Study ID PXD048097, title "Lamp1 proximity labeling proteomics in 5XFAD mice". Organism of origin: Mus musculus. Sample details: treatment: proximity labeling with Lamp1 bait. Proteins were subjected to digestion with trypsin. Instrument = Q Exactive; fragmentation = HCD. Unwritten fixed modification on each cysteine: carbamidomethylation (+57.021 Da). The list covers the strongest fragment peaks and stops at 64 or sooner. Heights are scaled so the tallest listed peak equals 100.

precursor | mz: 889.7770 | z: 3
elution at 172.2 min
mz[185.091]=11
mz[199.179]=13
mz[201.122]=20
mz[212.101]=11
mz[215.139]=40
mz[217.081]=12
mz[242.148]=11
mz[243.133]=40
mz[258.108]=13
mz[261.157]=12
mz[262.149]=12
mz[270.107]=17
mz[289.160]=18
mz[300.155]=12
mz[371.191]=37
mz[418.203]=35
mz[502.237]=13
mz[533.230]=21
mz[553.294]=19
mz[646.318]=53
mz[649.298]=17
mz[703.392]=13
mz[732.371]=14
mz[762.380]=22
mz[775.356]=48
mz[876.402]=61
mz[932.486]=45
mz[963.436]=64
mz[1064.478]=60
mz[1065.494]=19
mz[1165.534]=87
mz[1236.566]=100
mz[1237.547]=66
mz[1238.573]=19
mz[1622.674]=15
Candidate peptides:
1. LEQMFLVALADTVATTSTELDENR 99%
Monoisotopic mass: 2666.3109 Da
Precursor mass error: -0.7 ppm
Intensity explained: 78%
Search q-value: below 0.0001
Taxon: Mus musculus
Stretches of unproven order: L1-E2, V7-A8, L9-V13, N23-R24
Fragment matches: 289.160 -> y2; 418.203 -> y3; 533.230 -> y4; 646.318 -> y5; 775.356 -> y6; 876.402 -> y7; 963.436 -> y8; 1064.478 -> y9; 1165.534 -> y10; 1236.566 -> y11; 243.133 -> b2; 371.191 -> b3; 502.237 -> b4; 649.298 -> b5; 762.380 -> b6; 932.486 -> b8; 215.139 -> a2; 201.122 -> internal-TV; 217.081 -> internal-DT; 258.108 -> internal-EQ; 261.157 -> internal-FL; 300.155 -> internal-LAD